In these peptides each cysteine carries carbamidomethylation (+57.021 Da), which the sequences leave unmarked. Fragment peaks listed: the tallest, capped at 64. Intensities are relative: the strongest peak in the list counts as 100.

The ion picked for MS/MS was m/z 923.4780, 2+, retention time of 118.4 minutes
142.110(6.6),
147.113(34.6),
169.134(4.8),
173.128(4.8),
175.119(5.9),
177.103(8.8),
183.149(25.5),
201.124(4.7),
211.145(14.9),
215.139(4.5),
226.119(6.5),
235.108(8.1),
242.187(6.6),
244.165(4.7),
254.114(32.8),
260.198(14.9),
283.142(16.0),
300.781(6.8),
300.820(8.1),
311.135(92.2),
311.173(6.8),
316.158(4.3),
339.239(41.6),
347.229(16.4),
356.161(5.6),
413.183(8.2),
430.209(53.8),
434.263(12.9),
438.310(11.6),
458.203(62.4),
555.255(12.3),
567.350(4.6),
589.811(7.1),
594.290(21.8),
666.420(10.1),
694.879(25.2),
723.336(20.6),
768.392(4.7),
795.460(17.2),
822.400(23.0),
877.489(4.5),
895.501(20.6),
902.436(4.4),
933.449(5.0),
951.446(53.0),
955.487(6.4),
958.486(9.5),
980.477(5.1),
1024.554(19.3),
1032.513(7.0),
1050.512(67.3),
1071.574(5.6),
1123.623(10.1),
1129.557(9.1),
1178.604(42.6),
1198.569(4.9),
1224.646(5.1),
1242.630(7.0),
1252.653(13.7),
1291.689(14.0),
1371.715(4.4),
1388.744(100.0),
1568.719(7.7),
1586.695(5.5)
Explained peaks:
y12: 1388.744
b4: 311.135
y9: 1050.512
b5: 458.203
a5: 430.209
y8: 951.446
y10: 1178.604
internal PLK: 339.239
y1: 147.113
b3: 254.114
internal PL-28: 183.149
y12^2: 694.879
y7: 822.400
y5: 594.290
b9: 895.501
y6: 723.336
b10: 1024.554
y3: 347.229
a4: 283.142
y2: 260.198
internal PL: 211.145
y11: 1291.689
b12: 1252.653
y4: 434.263
b6: 555.255
internal PLKV: 438.310
internal PLKVEV: 666.420
b11: 1123.623
b15-18: 1568.719
y10^2: 589.811
y9-18: 1032.513
y2-18: 242.187
a3: 226.119
internal SL-28: 173.128
internal SL: 201.124
internal PLKVE: 567.350
b9-18: 877.489
y12-17: 1371.715
Interpretation: [-17.0265]-QAAGFPLKVEVECSSLK
Certainty: very high, 99%
Elemental formula: C82H132N20O26S | Precursor error: +3.9 ppm | Matched intensity: 84% | Cleavages seen: 14 of 16 | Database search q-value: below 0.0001 | From protein: Nicotinate-nucleotide pyrophosphorylase [carboxylating] (Qprt, Q5I0M2) | Measured neutral mass: 1844.941 Da | Residues the ladder does not order: Q1-A3

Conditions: Material from Rattus norvegicus was analysed. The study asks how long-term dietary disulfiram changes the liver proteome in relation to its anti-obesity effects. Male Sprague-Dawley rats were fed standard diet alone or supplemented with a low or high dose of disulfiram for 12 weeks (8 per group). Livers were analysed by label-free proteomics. Sample conditions: strain: Sprague-Dawley; material: liver; treatment: disulfiram; dose: 100 mg/kg body weight; medium: standard diet; time: 12 weeks. Proteolysis was carried out with trypsin. Note that the data were acquired on Q Exactive with HCD fragmentation.